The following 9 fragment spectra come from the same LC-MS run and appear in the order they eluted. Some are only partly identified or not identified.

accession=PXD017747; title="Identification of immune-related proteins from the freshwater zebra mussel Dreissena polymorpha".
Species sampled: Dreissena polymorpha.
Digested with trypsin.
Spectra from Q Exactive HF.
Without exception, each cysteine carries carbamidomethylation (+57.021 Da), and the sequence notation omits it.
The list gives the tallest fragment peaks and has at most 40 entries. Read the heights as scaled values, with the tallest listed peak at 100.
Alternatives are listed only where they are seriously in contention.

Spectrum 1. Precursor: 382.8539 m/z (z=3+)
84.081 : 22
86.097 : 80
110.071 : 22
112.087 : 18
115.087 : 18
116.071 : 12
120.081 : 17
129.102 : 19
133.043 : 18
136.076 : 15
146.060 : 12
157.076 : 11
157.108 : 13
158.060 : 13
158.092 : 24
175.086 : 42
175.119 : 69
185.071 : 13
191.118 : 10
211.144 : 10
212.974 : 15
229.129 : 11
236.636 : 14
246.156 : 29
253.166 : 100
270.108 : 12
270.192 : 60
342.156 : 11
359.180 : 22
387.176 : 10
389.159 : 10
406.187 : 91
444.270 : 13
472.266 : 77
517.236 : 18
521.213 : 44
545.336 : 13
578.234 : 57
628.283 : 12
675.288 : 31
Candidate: no reliable match

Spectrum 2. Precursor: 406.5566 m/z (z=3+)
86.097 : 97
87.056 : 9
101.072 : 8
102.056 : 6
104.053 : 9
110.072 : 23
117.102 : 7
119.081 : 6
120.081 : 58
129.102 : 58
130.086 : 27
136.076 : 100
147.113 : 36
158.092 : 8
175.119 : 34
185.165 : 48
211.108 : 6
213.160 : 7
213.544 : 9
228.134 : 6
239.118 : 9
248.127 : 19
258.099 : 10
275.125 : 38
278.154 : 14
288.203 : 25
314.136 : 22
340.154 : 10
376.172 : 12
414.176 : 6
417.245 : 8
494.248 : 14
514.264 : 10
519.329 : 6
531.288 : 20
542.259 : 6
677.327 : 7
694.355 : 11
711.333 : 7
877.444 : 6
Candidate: LVQENDKLMK (prob. 0.90)
Elemental formula: C52H92N14O17S
Error: -0.5 ppm
Share of listed intensity explained: 42%
Protein's organism: Dreissena polymorpha
Order taken from the database: L1-V2, E4-D6, K7-L8
Peak identities: y1 at 147.113, y2 at 278.154, y4 at 519.329, y7 at 877.444, b2 at 213.160, y1-H2O at 129.102, y1-NH3 at 130.086, y8-H2O(2+) at 494.248, a2 at 185.165, imm. L/I at 86.097, imm. N at 87.056, imm. Q at 101.072, imm. E at 102.056, imm. M at 104.053

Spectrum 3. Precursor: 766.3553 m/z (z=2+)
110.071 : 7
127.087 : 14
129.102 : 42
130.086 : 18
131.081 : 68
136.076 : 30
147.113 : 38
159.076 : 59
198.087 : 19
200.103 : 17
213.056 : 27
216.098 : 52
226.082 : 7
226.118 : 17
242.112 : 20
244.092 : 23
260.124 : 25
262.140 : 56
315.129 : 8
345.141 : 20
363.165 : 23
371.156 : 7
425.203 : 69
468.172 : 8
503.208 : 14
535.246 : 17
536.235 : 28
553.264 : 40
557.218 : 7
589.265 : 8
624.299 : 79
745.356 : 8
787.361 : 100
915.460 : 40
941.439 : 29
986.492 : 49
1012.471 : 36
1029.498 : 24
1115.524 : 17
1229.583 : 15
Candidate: no confident match

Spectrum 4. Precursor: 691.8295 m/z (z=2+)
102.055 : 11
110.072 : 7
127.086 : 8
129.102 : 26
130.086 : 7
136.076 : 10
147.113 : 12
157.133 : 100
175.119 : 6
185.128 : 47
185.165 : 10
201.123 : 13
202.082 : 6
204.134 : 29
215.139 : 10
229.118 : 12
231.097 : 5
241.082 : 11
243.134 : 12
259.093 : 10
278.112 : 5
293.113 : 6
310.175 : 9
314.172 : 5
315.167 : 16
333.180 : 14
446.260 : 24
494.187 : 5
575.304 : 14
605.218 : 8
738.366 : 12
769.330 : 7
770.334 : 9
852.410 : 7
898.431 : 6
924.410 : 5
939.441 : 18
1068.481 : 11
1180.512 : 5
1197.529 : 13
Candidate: unassigned

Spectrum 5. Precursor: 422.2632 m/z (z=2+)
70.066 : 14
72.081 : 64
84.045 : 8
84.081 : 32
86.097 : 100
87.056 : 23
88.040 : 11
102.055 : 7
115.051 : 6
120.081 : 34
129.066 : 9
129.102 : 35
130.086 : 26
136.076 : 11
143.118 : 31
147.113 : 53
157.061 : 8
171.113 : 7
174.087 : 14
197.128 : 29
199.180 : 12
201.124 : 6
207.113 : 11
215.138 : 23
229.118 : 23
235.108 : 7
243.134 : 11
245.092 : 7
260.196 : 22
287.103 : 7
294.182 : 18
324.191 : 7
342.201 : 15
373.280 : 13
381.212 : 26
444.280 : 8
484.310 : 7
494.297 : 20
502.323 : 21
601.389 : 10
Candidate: ELVELIK (prob. 0.80)
Peak identities: y1 at 147.113, y2 at 260.196, y3 at 373.280, y4 at 502.323, y5 at 601.389, b2 at 243.134, b3 at 342.201, y1-H2O at 129.102, y1-NH3 at 130.086, y4-H2O at 484.310, b3-H2O at 324.191, a1 at 102.055, a2 at 215.138, internal VE-CO at 201.124, internal VE at 229.118, imm. V at 72.081, imm. E-H2O at 84.045, imm. K-NH3 at 84.081, imm. L/I at 86.097

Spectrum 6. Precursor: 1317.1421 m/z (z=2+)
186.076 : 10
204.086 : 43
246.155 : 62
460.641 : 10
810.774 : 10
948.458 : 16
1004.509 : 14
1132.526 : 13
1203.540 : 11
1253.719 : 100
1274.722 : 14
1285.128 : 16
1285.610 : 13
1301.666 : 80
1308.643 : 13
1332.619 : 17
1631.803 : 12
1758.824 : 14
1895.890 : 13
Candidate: FSVYLQHGAEAEPHEIAFVFDAR (prob. 0.60)
Peak identities: y2 at 246.155, y11 at 1301.666, y16 at 1758.824, y17 at 1895.890, y17(2+) at 948.458, b10 at 1132.526, b12 at 1332.619, p-NH3(2+) at 1308.643

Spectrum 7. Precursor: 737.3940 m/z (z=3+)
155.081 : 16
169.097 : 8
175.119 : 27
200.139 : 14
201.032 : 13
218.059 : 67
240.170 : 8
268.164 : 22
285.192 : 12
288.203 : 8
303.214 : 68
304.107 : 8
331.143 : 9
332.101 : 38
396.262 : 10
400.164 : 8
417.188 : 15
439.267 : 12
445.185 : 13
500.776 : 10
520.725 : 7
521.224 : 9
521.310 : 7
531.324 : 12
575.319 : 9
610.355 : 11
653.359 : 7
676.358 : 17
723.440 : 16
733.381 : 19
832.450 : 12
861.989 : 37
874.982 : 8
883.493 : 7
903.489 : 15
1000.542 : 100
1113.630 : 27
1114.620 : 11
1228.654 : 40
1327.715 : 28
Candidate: GCGGIKLLDDHALLTVTRDR (prob. 0.70)
Peak identities: y1 at 175.119, y15(2+) at 883.493, b2 at 218.059, b4 at 332.101, b5 at 445.185, b16(2+) at 832.450, y15-NH3(2+) at 874.982, a4 at 304.107, a5 at 417.188

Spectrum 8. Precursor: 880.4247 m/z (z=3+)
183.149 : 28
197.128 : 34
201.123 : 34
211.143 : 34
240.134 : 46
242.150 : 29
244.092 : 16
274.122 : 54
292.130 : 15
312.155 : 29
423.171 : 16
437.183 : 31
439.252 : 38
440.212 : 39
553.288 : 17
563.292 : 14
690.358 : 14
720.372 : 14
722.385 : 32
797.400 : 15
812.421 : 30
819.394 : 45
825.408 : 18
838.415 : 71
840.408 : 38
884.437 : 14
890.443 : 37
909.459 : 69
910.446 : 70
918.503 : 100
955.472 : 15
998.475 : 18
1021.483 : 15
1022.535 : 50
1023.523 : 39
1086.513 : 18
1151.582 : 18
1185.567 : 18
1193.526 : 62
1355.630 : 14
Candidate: unknown

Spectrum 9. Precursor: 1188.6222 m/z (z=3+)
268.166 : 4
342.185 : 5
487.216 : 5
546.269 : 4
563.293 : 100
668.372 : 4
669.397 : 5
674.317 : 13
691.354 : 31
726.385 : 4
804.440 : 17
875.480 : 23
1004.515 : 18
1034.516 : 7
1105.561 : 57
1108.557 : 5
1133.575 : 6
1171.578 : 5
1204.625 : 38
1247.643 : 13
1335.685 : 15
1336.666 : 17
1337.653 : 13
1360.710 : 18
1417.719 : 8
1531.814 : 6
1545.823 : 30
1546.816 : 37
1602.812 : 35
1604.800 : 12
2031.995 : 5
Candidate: no reliable match